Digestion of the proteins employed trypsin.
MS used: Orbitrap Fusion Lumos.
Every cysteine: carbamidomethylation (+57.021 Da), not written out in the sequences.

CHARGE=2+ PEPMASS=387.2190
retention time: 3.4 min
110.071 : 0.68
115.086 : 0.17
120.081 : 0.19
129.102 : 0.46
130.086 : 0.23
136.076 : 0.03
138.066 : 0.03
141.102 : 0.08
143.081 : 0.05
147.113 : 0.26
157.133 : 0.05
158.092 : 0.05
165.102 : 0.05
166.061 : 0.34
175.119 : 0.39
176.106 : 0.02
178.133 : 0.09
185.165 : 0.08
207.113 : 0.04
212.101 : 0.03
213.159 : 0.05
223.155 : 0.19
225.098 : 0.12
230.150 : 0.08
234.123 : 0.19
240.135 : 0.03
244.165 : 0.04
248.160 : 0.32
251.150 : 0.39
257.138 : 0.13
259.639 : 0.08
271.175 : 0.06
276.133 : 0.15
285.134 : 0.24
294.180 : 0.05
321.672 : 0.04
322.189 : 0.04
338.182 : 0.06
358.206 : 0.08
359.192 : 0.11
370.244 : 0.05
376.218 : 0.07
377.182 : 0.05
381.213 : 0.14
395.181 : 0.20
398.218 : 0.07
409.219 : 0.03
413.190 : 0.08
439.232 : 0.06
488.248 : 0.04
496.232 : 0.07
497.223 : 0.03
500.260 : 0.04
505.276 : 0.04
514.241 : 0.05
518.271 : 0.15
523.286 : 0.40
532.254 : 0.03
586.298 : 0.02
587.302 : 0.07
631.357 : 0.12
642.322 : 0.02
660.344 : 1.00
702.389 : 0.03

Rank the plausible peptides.
AALHSFK (confidence 0.99)

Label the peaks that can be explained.
110.071 -> Imm-H; 129.102 -> y1-H2O; 147.113 -> y1; 130.086 -> y1-NH3; 120.081 -> Imm-F; 115.086 -> a2; 518.271 -> y4; 381.213 -> y3; 631.357 -> y5; 259.639 -> y4 2+; 338.182 -> internal-LHS; 143.081 -> b2; 294.180 -> y2; 500.260 -> y4-H2O; 322.189 -> internal-ALH; 409.219 -> internal-ALHS; 702.389 -> y6

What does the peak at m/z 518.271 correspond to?
The peak at m/z 518.271 is y4: the last 4 residues (HSFK), charge 1+.

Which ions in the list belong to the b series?
b2.

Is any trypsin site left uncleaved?
Zero.

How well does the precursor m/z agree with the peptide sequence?
With a calculated m/z of 387.2189, the error comes to +0.4 ppm.